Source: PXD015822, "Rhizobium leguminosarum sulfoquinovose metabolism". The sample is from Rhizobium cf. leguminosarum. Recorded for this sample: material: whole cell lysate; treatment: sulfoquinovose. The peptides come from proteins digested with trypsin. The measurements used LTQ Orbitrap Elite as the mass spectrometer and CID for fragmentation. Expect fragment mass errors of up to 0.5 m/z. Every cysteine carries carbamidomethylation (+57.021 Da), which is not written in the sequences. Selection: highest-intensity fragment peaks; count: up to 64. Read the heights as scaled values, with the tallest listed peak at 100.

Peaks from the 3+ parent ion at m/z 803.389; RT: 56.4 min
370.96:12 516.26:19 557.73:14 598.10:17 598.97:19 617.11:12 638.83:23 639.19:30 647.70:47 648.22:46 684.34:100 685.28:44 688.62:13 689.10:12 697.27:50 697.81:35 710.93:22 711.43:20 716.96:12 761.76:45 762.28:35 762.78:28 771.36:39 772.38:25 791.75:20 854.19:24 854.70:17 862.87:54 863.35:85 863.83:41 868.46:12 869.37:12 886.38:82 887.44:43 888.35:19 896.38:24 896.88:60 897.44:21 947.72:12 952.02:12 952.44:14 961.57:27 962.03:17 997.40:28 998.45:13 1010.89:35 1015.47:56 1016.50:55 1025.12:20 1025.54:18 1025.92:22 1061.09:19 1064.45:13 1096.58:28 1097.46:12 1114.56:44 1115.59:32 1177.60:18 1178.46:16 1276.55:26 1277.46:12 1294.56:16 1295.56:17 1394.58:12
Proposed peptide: EMQVEPAHCLVVEDSPAGVAAAK 90%
Molecular formula: C102H166N28O35S2
Share of listed intensity explained: 56%
Cleavages seen: 10 of 22
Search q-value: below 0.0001
Measured neutral mass: 2407.145 Da
Order taken from the database: E1-M2, V4-E5, P6-V11, P16-A17, G18-V19, A20-K23
Ions assigned: y6 516.26, y8 684.34, y9 771.36, y10 886.38, y11 1015.47, y12 1114.56, y12^2+ 557.73, y18^2+ 896.88, y20^2+ 1010.89, y21^3+ 716.96, b5 617.11, b11 1294.56, b11^2+ 647.70, b12^2+ 697.27, b13^2+ 761.76, b15^2+ 863.35, b19^2+ 1025.12, y10-NH3 869.37, y11-H2O 997.40, y19-H2O^2+ 952.02, b9-H2O 1064.45, b11-H2O 1276.55, b11-H2O^2+ 638.83, y8 iso1 685.28, y9 iso1 772.38, y10 iso1 887.44, y11-H2O iso1 998.45, y12 iso1 1115.59, b11-H2O iso1 1277.46